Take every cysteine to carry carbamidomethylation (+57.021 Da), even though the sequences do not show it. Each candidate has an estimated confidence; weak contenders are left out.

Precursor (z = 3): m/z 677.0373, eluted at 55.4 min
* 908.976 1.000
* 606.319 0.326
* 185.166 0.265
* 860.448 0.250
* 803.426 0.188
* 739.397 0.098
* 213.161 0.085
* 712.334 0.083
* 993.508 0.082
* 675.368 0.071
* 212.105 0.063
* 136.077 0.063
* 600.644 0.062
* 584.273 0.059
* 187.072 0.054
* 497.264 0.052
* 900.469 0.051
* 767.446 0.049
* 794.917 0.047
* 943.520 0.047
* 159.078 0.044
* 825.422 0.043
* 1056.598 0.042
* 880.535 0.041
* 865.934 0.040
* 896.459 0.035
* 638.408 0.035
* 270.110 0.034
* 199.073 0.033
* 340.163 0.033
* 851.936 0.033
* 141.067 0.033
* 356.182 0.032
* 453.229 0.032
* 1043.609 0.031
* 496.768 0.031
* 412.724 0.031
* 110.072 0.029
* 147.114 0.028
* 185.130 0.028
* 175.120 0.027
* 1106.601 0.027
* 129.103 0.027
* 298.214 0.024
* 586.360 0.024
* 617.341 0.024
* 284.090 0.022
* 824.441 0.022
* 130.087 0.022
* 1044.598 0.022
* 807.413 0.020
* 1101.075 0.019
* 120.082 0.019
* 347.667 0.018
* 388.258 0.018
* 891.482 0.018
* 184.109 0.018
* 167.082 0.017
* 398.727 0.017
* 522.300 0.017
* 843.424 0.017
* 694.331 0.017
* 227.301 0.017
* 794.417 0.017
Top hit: VIPNQQSRLPALQMFMR (99%)
Precursor mass error: +6.9 ppm | Matched intensity: 71% | Cleavages seen: 13 of 16 | Source protein: 55 kDa erythrocyte membrane protein (MPP1, Q00013) | Organism: Homo sapiens | Observed mass: 2028.090 Da | Residues the ladder does not order: V1-I2, S7-R8, F15-M16
Ion assignments: imm F at 120.082, y1 at 175.120, internal-PN-28 at 184.109, internal-AL at 185.130, a2 at 185.166, internal-PN at 212.105, b2 at 213.161, internal-PNQ at 340.163, y3 at 453.229, y4 at 584.273, y15^3+ at 606.319, y11^2+ at 675.368, y5 at 712.334, y12^2+ at 739.397, y13-18^2+ at 794.417, y13-17^2+ at 794.917, y13^2+ at 803.426, y6 at 825.422, y14-17^2+ at 851.936, y14^2+ at 860.448, y7 at 896.459, y15-17^2+ at 900.469, y15^2+ at 908.976, y8 at 993.508, y9 at 1106.601

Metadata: Source organism: Homo sapiens. Digestion enzyme: trypsin. Precursor fragmentation: HCD.